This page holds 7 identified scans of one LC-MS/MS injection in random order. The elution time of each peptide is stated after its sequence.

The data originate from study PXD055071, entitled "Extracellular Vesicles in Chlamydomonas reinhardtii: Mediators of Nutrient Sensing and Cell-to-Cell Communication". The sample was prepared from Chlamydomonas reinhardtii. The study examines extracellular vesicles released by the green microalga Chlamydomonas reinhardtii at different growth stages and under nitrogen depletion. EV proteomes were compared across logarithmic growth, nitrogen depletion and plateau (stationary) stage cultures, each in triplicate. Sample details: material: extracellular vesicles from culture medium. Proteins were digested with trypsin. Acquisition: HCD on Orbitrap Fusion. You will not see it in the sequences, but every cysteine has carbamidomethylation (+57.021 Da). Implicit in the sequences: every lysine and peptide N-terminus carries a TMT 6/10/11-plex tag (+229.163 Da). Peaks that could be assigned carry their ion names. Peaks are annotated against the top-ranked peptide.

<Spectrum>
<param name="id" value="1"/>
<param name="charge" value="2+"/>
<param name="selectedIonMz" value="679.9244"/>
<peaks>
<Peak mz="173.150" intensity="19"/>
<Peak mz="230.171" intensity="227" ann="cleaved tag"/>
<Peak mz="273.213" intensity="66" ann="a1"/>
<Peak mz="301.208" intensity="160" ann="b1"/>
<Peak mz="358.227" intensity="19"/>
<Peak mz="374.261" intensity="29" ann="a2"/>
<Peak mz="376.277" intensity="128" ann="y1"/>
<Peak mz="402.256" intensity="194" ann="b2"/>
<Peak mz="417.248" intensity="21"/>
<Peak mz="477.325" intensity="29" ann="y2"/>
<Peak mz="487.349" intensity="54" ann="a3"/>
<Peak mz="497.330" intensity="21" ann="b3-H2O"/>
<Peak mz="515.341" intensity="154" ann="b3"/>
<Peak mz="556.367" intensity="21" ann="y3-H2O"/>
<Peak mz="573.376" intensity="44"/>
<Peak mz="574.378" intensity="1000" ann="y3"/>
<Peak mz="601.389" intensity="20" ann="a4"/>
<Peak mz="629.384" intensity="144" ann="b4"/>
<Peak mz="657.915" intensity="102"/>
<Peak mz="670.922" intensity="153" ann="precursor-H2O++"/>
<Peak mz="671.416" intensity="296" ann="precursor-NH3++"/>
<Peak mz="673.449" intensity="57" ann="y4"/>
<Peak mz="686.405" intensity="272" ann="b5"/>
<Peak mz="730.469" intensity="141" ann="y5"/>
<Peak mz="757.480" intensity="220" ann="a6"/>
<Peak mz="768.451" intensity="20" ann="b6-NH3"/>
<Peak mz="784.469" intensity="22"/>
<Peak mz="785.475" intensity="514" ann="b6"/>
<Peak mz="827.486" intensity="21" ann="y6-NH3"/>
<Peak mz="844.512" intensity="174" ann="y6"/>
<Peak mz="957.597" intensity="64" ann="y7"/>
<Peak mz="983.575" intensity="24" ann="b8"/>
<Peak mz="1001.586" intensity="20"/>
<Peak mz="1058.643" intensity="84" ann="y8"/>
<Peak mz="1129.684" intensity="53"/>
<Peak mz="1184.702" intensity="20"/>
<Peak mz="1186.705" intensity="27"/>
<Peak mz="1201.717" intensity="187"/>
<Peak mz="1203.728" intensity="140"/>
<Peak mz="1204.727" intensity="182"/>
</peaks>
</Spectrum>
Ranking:
1. ATINGVPTK	high
Recorded at 16.6 min

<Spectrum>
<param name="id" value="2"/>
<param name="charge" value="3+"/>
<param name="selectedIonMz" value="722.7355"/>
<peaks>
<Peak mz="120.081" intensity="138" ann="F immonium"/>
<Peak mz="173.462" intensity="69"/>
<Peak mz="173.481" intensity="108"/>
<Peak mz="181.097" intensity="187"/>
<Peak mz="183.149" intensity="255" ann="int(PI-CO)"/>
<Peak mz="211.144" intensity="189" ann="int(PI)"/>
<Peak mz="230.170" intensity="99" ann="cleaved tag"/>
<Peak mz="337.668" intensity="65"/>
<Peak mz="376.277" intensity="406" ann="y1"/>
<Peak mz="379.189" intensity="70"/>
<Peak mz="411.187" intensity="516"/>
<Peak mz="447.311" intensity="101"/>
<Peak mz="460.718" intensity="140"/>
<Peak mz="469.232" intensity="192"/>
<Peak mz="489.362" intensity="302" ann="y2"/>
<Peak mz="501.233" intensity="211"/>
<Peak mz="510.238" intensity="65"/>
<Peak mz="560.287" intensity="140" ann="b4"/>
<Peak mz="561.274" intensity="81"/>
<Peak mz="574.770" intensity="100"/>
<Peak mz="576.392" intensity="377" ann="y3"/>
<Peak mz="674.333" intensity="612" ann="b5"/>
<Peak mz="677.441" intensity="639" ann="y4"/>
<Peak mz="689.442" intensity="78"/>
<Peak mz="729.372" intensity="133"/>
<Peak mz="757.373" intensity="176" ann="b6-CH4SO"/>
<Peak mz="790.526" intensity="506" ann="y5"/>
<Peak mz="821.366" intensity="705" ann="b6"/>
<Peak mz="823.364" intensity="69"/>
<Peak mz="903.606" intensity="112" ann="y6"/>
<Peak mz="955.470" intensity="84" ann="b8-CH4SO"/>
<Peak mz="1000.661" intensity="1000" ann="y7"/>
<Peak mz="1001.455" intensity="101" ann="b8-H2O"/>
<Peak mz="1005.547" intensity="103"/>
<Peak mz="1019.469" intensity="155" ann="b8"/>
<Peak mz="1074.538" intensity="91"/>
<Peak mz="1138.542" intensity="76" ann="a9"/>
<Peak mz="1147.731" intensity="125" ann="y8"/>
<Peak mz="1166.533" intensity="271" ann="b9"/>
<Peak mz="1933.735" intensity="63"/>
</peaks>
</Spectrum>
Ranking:
1. GDSANM(ox)PTFPILTSLK	high
Recorded at 33.6 min

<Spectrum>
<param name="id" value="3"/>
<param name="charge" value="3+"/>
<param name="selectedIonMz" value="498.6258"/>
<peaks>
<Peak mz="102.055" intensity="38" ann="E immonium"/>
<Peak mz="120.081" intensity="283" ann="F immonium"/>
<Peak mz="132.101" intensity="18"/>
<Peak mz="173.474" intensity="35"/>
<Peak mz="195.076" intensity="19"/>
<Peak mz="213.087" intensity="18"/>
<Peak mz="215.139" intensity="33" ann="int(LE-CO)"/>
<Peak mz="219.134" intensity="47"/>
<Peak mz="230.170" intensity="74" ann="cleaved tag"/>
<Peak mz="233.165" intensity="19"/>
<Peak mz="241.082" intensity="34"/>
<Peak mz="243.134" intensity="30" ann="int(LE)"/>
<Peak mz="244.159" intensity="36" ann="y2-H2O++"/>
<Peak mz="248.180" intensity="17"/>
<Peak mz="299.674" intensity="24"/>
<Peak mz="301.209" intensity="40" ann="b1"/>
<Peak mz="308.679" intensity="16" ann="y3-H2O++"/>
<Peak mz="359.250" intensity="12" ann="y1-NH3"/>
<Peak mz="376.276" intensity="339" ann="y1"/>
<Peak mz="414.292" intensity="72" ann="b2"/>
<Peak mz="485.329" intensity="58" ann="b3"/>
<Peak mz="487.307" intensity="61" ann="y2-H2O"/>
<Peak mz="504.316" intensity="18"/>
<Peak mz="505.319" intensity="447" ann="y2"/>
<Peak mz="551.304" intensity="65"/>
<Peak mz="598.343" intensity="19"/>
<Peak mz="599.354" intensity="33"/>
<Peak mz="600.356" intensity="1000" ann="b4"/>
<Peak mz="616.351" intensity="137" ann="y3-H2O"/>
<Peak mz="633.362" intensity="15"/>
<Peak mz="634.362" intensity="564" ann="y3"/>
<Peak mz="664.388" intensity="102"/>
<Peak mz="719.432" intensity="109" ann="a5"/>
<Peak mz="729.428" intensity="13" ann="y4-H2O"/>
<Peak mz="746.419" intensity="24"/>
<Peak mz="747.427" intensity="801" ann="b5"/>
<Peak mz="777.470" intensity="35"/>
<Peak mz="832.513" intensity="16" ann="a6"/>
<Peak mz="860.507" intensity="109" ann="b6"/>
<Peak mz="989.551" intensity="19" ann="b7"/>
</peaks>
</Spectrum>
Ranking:
1. ALADFLEEK	high
Recorded at 32.3 min

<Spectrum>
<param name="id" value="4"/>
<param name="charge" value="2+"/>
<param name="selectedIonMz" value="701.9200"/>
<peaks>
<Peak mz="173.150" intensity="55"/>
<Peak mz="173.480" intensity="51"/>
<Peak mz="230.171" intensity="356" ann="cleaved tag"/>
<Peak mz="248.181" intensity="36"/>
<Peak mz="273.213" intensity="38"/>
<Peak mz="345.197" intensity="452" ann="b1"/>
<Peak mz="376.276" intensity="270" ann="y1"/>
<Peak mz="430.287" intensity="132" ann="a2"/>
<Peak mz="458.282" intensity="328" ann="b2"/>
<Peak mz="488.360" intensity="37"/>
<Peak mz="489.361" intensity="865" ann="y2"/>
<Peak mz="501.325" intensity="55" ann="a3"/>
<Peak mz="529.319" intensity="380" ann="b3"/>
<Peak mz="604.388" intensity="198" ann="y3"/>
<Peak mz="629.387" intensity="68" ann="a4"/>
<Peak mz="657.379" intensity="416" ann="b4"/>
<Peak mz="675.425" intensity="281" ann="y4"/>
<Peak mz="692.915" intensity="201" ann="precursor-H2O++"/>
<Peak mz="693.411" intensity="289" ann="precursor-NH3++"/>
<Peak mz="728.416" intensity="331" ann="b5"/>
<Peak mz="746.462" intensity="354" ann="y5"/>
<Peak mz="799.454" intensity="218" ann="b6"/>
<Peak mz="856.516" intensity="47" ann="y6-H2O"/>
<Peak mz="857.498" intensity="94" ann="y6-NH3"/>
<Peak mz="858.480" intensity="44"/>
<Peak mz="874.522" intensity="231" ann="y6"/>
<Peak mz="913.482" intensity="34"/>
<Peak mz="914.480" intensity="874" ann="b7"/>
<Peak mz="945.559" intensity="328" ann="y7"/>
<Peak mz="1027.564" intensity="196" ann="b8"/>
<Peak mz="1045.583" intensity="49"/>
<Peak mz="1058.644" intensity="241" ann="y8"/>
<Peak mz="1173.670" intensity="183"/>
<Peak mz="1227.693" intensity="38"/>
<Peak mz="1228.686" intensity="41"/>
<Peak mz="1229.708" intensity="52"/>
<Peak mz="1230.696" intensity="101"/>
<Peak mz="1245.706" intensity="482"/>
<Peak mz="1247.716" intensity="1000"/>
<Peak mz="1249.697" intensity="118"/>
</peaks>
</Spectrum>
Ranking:
1. DLAQAADLK	high
Recorded at 21.0 min

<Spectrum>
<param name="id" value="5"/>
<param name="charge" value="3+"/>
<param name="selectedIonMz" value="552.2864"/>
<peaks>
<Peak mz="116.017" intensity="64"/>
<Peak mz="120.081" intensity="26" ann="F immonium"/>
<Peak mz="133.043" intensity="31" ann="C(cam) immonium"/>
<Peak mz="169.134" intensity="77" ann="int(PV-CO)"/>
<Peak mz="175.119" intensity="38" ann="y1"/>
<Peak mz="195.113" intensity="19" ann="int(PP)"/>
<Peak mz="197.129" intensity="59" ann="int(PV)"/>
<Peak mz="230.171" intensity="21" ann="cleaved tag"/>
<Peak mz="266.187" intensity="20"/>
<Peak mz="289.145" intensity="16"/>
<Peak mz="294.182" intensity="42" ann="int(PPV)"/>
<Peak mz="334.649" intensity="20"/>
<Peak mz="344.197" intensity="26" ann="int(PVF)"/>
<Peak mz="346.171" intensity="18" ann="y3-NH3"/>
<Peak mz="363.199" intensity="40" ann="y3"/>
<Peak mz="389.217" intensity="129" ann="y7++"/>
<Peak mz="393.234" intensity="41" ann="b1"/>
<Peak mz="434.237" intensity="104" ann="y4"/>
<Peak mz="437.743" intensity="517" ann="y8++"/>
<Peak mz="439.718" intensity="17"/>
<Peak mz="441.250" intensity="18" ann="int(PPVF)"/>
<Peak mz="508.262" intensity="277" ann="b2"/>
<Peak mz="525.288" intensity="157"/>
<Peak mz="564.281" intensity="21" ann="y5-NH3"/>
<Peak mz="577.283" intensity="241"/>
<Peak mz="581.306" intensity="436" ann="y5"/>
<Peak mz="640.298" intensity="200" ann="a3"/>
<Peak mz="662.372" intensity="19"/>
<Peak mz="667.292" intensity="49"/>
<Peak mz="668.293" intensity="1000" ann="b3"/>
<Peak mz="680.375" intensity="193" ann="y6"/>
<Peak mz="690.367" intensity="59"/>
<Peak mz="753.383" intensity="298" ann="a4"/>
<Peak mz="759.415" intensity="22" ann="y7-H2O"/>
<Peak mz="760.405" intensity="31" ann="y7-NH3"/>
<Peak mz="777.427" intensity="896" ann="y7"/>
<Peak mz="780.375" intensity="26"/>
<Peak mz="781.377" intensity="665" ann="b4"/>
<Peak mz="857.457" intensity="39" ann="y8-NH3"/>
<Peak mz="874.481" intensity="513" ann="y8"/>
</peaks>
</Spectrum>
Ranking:
1. YDCLPPVFATSR	high
Recorded at 27.3 min

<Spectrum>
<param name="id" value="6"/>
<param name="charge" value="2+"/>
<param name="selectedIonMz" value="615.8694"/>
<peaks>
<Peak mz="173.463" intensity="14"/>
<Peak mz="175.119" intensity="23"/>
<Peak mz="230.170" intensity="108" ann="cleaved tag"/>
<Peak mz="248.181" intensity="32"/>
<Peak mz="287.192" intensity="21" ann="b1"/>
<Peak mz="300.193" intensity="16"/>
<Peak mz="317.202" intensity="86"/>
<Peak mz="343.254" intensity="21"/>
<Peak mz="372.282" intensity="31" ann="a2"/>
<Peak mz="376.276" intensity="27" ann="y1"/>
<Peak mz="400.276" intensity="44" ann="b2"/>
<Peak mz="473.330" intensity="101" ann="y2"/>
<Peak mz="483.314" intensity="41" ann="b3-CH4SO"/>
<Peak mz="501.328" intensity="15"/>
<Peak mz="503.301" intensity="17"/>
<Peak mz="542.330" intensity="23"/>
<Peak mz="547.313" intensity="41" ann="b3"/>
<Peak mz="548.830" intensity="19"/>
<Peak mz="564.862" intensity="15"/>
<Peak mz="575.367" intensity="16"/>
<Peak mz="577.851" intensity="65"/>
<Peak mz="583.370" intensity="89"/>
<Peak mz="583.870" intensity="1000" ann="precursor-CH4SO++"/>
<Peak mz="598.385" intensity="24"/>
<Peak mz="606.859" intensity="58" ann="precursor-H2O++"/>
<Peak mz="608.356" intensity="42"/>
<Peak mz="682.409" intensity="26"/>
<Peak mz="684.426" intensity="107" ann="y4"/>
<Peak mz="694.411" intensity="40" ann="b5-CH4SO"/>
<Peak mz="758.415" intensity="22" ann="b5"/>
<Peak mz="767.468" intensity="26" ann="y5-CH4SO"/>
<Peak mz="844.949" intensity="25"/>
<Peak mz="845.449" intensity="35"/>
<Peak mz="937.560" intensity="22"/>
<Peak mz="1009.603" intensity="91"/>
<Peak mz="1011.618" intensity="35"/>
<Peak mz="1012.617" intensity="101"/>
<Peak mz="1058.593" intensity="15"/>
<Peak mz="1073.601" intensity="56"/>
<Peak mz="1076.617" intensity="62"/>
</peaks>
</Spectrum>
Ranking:
1. GLM(ox)PNPK	high
Recorded at 12.6 min

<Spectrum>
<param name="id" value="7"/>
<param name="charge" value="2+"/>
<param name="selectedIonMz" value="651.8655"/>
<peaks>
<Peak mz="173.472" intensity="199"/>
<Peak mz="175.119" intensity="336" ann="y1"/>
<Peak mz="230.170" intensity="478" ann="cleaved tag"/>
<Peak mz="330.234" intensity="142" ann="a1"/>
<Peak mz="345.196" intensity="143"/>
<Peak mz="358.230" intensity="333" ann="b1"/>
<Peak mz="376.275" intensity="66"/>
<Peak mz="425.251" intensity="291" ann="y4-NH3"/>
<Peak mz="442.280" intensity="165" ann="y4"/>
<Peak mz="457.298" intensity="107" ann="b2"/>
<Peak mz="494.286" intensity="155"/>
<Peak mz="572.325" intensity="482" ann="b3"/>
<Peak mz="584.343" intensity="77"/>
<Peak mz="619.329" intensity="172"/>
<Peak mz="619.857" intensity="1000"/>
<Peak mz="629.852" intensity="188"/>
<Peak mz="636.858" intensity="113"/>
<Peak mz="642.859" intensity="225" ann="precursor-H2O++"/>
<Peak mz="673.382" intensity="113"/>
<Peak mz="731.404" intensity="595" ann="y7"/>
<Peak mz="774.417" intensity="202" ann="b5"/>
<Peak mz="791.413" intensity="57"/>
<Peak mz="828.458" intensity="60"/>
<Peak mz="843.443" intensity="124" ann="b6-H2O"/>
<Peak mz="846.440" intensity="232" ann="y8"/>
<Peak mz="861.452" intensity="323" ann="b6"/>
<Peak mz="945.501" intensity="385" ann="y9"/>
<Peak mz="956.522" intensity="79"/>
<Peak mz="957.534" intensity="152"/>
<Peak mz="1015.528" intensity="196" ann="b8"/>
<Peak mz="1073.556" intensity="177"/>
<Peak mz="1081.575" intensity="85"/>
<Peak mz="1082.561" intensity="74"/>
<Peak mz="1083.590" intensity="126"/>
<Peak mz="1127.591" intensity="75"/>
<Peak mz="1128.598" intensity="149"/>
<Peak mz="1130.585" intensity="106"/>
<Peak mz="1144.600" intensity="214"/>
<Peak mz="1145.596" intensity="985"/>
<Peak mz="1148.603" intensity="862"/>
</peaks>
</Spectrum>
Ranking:
1. QVDTTSPGLR	high
Recorded at 10.5 min